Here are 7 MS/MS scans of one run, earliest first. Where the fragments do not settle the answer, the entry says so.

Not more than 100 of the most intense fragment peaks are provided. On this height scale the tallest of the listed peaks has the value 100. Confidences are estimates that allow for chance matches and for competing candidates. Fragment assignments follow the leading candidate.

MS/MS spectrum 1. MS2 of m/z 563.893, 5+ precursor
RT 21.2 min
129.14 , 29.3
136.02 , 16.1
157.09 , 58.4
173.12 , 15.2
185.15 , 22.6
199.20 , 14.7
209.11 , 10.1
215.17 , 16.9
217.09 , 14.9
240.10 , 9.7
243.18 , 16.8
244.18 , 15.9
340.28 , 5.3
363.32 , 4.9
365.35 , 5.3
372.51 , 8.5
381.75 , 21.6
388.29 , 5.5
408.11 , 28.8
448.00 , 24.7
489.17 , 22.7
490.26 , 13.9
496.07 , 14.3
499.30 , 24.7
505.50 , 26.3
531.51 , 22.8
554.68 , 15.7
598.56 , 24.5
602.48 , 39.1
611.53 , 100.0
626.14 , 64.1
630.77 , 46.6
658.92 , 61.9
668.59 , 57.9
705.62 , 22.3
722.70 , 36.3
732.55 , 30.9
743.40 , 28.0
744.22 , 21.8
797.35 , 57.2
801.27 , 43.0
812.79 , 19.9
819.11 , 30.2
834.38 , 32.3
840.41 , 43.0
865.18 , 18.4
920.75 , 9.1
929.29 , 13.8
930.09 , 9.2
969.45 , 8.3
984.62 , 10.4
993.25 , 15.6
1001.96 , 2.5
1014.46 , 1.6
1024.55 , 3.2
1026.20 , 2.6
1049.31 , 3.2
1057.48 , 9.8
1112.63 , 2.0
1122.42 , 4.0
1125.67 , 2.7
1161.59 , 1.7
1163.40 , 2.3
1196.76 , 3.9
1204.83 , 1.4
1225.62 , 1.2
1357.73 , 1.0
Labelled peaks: no assignments
Best candidate: no reliable match

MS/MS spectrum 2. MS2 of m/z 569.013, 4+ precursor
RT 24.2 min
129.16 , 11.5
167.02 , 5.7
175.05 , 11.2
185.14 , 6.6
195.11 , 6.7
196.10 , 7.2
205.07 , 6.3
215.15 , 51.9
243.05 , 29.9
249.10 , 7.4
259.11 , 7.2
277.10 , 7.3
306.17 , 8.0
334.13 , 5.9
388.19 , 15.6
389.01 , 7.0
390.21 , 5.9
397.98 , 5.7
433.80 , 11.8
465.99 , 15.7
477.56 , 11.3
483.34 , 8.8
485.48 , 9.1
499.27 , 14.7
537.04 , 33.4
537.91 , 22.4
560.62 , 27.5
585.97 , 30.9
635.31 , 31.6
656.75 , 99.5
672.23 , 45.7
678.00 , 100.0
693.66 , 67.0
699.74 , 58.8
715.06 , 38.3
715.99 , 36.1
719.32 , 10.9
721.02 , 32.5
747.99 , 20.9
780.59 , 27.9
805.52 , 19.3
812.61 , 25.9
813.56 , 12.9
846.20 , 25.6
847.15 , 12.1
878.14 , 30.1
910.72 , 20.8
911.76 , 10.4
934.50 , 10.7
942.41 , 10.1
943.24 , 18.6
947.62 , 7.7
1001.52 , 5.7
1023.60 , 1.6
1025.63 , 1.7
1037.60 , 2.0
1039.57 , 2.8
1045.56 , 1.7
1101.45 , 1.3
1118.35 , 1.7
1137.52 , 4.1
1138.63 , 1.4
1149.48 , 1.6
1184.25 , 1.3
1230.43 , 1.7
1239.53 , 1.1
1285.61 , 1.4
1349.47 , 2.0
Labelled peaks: 175.05: y1 +R | 306.17: y2 +M | 465.99: y7++ | 747.99: y12++ | 499.27: y12+++ | 812.61: y13++ +E | 878.14: y14++ +M | 585.97: y14+++ | 942.41: y15++ +E | 678.00: y16+++ +M(+15.99) | 721.02: y17+++ +E | 243.05: b2 +LE | 672.23: b11++ | 537.04: b13+++ +HQ | 656.75: b16+++ +VM(+15.99)L | 215.15: a2
Best candidate: LEM(+15.99)EMEAARHEHQVM(+15.99)LMR, probable, 85% / LEM(+15.99)EMEAARHEHQVMLM(+15.99)R, unlikely, 5%

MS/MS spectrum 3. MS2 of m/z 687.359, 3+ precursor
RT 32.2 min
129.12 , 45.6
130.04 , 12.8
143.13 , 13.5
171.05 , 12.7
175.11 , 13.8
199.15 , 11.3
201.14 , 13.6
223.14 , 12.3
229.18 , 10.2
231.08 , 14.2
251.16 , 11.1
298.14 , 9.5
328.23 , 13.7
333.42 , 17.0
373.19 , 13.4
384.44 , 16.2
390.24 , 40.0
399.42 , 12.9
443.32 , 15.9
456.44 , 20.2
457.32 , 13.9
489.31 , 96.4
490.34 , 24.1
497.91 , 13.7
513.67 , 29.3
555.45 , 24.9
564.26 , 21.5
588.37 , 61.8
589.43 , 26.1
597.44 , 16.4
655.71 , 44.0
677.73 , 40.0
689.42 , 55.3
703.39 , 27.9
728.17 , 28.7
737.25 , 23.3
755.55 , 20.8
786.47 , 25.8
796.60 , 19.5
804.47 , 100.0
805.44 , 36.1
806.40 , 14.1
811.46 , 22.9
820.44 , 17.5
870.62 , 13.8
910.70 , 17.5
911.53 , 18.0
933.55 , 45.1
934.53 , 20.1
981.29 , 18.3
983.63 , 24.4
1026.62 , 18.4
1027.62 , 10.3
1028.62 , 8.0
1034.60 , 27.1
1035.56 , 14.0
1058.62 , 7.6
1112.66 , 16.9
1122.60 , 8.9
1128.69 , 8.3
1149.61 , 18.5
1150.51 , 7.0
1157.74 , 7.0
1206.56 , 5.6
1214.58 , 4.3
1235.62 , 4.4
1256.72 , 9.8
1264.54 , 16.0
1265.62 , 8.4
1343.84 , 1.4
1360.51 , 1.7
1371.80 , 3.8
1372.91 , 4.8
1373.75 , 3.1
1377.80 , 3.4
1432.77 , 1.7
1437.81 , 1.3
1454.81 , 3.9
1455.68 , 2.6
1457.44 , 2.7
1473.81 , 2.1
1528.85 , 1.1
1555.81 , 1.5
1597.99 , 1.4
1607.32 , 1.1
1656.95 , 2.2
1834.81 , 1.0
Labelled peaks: 175.11: y1 +R | 390.24: y3 +SQ | 489.31: y4 +V | 588.37: y5 +V | 689.42: y6 +T | 804.47: y7 +D | 933.55: y8 +E | 1034.60: y9 +T | 1149.61: y10 +D | 1264.54: y11 +D | 1377.80: y12 +L | 981.29: y17++ | 171.05: b2 +VA | 796.60: b7 | 911.53: b8 +D | 456.44: b8++ | 1026.62: b9 +D | 513.67: b9++ | 564.26: b10++ +T | 1256.72: b11 +E | 1371.80: b12 +D | 373.19: y3-NH3 | 1473.81: y13-NH3 | 555.45: b10-H2O++ | 1454.81: b13-H2O | 870.62: b16-H2O++ | 143.13: a2 | 677.73: b12-H2O++ or b12-NH3++ | 786.47: b14++ or y7-H2O | 490.34: y4 13C | 589.43: y5 13C | 805.44: y7 13C | 934.53: y8 13C | 1027.62: b9 13C | 1035.56: y9 13C | 1150.51: y10 13C | 1265.62: y11 13C
Best candidate: VADRKILDDTEDTVVSQR, confident, 99%

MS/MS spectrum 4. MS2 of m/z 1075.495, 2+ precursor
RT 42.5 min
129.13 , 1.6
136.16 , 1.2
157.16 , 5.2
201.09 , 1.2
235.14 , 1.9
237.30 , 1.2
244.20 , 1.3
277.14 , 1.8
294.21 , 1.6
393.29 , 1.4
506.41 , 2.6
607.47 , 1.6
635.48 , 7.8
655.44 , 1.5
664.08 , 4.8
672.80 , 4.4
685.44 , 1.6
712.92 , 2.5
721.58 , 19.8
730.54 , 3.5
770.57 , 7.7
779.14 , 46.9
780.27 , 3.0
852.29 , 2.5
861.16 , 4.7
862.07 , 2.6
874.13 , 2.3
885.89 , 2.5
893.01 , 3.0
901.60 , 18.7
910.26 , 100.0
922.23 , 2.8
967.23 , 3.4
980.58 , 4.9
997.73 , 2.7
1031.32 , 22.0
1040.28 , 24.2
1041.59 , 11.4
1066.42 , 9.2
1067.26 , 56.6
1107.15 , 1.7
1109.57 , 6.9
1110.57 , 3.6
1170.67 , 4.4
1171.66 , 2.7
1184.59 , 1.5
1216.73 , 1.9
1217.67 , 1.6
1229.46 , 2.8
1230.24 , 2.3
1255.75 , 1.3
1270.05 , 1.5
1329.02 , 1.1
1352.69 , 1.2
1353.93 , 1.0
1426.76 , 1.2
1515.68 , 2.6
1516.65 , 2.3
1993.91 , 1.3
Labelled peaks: 980.58: y8 | 1109.57: y9 +E | 1515.68: y12 +YNE | 997.73: y16++ | 294.21: b2 +RH | 393.29: b3 +V | 506.41: b4 +L | 635.48: b5 +E | 1041.59: b8 +YNE | 1170.67: b9 +E | 664.08: b10++ +R | 721.58: b11++ +D | 779.14: b12++ +D | 910.26: b14++ +FD | 1031.32: b16++ +LE | 770.57: a6 | 1066.42: p-H2O++ | 136.16: immonium Y | 1110.57: y9 13C | 1171.66: b9 13C | 1516.65: y12 13C
Best candidate: RHVLEYNEERDDFDLEA, confident, 99%

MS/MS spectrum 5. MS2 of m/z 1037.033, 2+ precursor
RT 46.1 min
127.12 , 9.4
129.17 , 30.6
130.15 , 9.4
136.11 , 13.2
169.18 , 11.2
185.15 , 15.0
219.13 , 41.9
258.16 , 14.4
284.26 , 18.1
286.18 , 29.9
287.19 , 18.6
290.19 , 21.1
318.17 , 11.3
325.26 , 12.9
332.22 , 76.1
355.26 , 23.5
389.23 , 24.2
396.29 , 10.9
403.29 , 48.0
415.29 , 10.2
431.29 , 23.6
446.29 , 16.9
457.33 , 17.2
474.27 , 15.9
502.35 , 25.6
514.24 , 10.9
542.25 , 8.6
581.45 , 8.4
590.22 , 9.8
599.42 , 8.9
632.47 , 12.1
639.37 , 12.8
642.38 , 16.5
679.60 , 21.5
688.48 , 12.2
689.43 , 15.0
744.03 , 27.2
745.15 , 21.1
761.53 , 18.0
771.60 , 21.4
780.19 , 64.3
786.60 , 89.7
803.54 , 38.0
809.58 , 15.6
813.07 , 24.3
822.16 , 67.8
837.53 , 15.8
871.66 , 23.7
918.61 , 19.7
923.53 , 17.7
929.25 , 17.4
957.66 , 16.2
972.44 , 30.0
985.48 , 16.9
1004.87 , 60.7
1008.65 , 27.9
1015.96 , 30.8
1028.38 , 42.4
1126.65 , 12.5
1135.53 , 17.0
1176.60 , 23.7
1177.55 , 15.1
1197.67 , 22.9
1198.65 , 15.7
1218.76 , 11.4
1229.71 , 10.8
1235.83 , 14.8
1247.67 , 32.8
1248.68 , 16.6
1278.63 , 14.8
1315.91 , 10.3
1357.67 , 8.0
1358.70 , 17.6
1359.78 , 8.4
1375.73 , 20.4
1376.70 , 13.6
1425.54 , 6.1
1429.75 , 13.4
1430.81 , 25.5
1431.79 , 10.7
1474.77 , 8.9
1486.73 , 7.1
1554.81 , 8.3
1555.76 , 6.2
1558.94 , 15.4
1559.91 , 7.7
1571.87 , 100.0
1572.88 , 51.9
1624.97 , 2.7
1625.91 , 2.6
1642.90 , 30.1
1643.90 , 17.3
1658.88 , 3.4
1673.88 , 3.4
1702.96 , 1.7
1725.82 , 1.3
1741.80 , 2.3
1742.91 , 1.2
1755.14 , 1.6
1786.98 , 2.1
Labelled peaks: 446.29: y4 | 803.54: y8 | 918.61: y9 +D | 1176.60: y11 +EE | 1247.67: y12 +A | 1375.73: y13 +Q | 688.48: y13++ | 1474.77: y14 +V | 1571.87: y15 +P | 786.60: y15++ | 1642.90: y16 +A | 822.16: y16++ | 871.66: y17++ +V | 219.13: b2 +FA | 431.29: b4 +LV | 502.35: b5 +A | 599.42: b6 +P | 1741.80: b17 | 129.17: y1-H2O | 642.38: y6-NH3 | 1358.70: y13-NH3 | 1554.81: y15-NH3 | 1624.97: y16-H2O | 581.45: b6-H2O | 809.58: b8-NH3 | 1008.65: b10-H2O | 403.29: a4 | 474.27: a5 | 332.22: b3 or y3 | 1028.38: p-H2O++ | 1177.55: y11 13C | 1248.68: y12 13C | 1359.78: y13-NH3 13C | 1376.70: y13 13C | 1555.76: y15-NH3 13C | 1572.88: y15 13C | 1643.90: y16 13C | 1742.91: b17 13C
Best candidate: FALVAPVQAEEDSGNVNGKK, confident, 98%

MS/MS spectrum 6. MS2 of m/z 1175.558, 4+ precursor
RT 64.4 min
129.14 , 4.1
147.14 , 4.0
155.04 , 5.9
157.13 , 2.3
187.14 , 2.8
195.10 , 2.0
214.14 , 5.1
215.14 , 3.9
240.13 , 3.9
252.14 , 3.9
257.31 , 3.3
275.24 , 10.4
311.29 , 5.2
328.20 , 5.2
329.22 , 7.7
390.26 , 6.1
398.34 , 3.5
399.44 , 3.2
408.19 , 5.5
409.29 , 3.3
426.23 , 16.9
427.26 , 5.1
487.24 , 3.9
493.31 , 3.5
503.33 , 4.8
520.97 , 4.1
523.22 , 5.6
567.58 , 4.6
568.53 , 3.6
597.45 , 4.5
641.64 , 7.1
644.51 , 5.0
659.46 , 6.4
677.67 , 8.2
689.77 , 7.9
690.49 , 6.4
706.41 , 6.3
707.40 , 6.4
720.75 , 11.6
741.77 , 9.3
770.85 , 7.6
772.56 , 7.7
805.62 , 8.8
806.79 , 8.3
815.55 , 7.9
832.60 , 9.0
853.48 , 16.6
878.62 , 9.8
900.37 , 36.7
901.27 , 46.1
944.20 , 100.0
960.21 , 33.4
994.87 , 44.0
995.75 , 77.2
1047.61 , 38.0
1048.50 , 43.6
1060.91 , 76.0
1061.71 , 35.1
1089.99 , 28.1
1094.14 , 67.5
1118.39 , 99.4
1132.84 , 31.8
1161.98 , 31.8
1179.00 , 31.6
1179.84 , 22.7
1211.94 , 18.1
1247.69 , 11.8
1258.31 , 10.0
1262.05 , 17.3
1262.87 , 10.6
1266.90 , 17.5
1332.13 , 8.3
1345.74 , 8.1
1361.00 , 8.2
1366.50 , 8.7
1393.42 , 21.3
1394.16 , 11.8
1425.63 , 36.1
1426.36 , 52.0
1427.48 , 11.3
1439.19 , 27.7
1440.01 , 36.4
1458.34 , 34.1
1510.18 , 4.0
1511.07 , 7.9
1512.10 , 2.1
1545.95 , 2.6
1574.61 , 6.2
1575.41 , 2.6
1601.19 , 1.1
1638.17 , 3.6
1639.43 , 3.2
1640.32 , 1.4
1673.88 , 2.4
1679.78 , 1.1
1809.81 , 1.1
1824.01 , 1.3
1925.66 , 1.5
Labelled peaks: no assignments
Best candidate: unidentified

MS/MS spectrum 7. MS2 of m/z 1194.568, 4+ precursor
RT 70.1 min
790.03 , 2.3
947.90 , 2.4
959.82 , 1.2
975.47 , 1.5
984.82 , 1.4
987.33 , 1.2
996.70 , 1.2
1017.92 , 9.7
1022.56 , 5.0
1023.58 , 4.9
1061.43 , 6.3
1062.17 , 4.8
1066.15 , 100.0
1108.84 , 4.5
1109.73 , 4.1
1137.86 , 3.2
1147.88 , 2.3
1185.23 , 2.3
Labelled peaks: no assignments
Best candidate: no confident match

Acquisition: Species sampled: Homo sapiens. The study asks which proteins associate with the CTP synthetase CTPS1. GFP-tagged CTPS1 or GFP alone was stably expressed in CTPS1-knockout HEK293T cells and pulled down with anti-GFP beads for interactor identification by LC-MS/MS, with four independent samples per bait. Recorded for this sample: strain: HEK293T; material: cells; extract: GFP-Trap immunoprecipitate, on-bead tryptic digest. The sample was digested using trypsin. MS/MS on Orbitrap Fusion, fragmentation by HCD. Fragment m/z values are accurate only to about 0.5.